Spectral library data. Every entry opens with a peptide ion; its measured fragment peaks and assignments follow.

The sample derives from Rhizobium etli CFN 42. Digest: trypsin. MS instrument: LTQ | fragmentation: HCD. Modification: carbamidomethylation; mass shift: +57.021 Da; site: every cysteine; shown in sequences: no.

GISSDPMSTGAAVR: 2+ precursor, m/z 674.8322
- moz 110.072 abundance 13
- moz 136.076 abundance 45
- moz 143.119 abundance 30 assignment a2
- moz 171.114 abundance 12 assignment b2
- moz 175.120 abundance 22 assignment y1
- moz 178.262 abundance 73
- moz 223.156 abundance 16
- moz 244.094 abundance 10
- moz 251.151 abundance 17
- moz 272.088 abundance 9 assignment int SSD-H2O
- moz 290.100 abundance 10 assignment int SSD
- moz 345.226 abundance 27 assignment y3
- moz 358.254 abundance 9
- moz 445.233 abundance 19 assignment y9^2+
- moz 488.292 abundance 9
- moz 531.291 abundance 77
- moz 538.267 abundance 14
- moz 603.254 abundance 9
- moz 607.286 abundance 9
- moz 625.296 abundance 9
- moz 631.364 abundance 9
- moz 661.365 abundance 18 assignment y7
- moz 664.305 abundance 11
- moz 682.319 abundance 24
- moz 687.381 abundance 69
- moz 792.409 abundance 11 assignment y8
- moz 816.423 abundance 39
- moz 817.429 abundance 41
- moz 845.385 abundance 13
- moz 846.381 abundance 16
- moz 889.459 abundance 100 assignment y9
- moz 945.469 abundance 10
- moz 946.470 abundance 11
- moz 960.408 abundance 19
- moz 961.411 abundance 25
- moz 975.576 abundance 9
- moz 1004.487 abundance 16 assignment y10
- moz 1075.451 abundance 12
- moz 1091.526 abundance 10 assignment y11
- moz 1178.554 abundance 16 assignment y12
Conf.: 99%